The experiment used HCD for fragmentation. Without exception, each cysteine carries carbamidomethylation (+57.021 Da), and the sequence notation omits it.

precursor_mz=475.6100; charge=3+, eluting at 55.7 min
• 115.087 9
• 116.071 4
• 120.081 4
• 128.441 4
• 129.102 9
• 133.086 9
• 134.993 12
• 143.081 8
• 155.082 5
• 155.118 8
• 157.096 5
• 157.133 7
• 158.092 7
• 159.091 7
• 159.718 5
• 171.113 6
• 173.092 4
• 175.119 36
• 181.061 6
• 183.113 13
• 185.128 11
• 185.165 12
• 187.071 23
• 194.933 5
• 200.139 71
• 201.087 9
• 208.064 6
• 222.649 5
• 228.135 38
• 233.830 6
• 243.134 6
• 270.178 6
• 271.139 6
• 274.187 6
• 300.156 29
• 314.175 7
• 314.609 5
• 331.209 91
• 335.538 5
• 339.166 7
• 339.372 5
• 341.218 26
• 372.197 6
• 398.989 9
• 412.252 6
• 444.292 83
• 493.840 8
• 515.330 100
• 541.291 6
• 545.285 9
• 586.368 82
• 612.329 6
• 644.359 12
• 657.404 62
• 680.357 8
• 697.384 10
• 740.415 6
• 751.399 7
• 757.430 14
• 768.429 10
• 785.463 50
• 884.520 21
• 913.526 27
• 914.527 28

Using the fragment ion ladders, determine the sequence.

A neutral mass of 1423.808 Da follows from the precursor at m/z 475.6100 with charge 3+.

y ions, from the C-terminus, starting at water plus a proton (19.018):
y1 175.119: +156.101 = R
y2 274.187: +99.068 = V
y3 331.209: +57.022 = G
y4 444.292: +113.083 = L/I
y5 515.330: +71.038 = A
y6 586.368: +71.038 = A
y7 657.404: +71.036 = A
y ion 785.463: +128.059 = tentatively Q, or A + G, order unknown
Step from the final y ion to the whole peptide (MH+): 639.35 = an open gap

The b ions, taken from the N-terminus, build up from a proton (1.007):
b2 228.135: +227.128 = tentatively A + R, or L/I + N, or Q + V, order unknown
b3 341.218: +113.083 = L/I
b4 412.252: +71.034 = A
b ion 697.384: +285.132 = tentatively E + R, or V + W, order unknown
b ion 768.429: +71.045 = A

The complement of y 785.463 lies 228.11 from b 412.252: tentatively D + L/I, or E + V, or M + P, order unknown
The complement of y 785.463 lies 57.02 from b 697.384: G

Reading, N- to C-terminus: [227.128]LA[228.11]GAAAALGVR (unresolved stretches are given as masses). L stands for leucine or isoleucine, which have the same mass.

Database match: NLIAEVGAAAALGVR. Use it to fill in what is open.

NL accounts for the 227.128 gap (calc. 227.127).
EV accounts for the 228.11 gap (calc. 228.111).
Calculated mass 1423.815 Da; observed 1423.808 Da.

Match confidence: 90%
Peak annotations:
y5: 515.33
y3: 331.21
y4: 444.29
y6: 586.37
a2: 200.14
y7: 657.40
y9: 785.46
b2: 228.14
y1: 175.12
int(AEV): 300.16
b3: 341.22
int(IA): 185.13
b8: 768.43
b7: 697.38
int(AA-28): 115.09
int(VG-28): 129.10
int(AE): 201.09
int(AA): 143.08
b7-17: 680.36
b8-17: 751.40
y1-17: 158.09
int(IA-28): 157.13
b4: 412.25
int(LG): 171.11
y2: 274.19
int(GAAA): 271.14
y4^2: 222.65
int(VG): 157.10
int(AE-28): 173.09